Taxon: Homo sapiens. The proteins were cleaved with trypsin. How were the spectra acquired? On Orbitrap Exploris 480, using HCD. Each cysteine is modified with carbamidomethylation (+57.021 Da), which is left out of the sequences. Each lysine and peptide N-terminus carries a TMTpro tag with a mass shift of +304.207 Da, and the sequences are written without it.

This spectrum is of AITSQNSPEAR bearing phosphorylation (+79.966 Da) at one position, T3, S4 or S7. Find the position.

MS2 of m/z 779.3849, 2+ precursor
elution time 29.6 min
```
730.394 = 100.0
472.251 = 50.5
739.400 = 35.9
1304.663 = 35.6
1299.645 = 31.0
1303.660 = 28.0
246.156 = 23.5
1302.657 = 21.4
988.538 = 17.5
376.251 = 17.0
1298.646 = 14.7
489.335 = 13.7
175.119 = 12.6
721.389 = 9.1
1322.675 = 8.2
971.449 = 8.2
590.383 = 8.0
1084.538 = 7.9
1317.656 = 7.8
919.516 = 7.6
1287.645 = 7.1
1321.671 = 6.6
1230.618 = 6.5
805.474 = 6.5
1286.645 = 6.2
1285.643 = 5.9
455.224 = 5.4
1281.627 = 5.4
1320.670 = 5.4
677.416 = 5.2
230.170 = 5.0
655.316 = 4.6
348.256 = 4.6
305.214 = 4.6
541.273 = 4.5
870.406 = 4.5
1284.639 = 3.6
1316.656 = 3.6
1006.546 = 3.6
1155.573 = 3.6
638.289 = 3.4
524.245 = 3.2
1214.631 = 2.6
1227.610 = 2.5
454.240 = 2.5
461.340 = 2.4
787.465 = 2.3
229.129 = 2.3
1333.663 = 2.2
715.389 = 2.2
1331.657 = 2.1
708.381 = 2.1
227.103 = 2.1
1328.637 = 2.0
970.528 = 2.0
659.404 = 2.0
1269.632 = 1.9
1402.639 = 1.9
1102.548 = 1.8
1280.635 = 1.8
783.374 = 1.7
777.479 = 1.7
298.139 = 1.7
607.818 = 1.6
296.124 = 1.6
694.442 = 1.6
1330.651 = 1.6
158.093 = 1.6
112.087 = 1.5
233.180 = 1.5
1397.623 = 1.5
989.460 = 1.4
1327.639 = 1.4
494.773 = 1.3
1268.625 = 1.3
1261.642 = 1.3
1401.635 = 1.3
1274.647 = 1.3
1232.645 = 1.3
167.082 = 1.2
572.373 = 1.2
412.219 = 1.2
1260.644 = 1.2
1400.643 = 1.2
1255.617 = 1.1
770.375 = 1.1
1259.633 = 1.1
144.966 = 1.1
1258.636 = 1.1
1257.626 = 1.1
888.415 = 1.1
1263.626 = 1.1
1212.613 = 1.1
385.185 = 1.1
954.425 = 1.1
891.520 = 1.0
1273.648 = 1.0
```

b4 at 677.416, b5 at 805.474 and b6 at 919.516 will fit S7 but will not fit S4. It is S7, and not T3, that fits b3 at 590.383, b5 at 805.474 and b6 at 919.516. Modified at S7: AITSQNS[+79.9663]PEAR.

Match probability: 99%
Fragment matches:
| m/z | ion |
|---|---|
| 112.087 | R-NH3 immonium |
| 158.093 | y1-NH3 |
| 175.119 | y1 |
| 227.103 | int. PE |
| 229.129 | y2-NH3 |
| 246.156 | y2 |
| 298.139 | int. PEA |
| 305.214 | cleaved tag |
| 348.256 | a1 |
| 376.251 | b1 |
| 454.240 | y4-H2O |
| 455.224 | y4-NH3 |
| 461.340 | a2 |
| 472.251 | y4 |
| 489.335 | b2 |
| 541.273 | y5-H3PO4 |
| 572.373 | b3-H2O |
| 590.383 | b3 |
| 655.316 | y6-H3PO4 |
| 659.404 | b4-H2O |
| 677.416 | b4 |
| 730.394 | precursor-H3PO4++ |
| 770.375 | precursor-H2O++ |
| 777.479 | a5 |
| 783.374 | y7-H3PO4 |
| 787.465 | b5-H2O |
| 805.474 | b5 |
| 870.406 | y8-H3PO4 |
| 891.520 | a6 |
| 919.516 | b6 |
| 971.449 | y9-H3PO4 |
| 988.538 | b7-H3PO4 |
| 1084.538 | y10-H3PO4 |
| 1214.631 | b9-H3PO4 |